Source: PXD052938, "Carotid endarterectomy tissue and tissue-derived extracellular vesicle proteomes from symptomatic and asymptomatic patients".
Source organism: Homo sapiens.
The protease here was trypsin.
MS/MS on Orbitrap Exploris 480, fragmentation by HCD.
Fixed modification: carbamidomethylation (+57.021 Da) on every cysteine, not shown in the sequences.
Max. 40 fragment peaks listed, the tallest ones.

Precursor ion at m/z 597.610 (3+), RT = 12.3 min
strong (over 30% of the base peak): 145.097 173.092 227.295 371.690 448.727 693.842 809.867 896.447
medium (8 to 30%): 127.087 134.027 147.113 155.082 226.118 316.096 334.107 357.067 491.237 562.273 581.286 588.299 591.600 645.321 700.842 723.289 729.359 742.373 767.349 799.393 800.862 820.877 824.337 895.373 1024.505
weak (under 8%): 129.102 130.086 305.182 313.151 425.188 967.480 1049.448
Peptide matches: unidentified
Precursor neutral mass: 1789.808 Da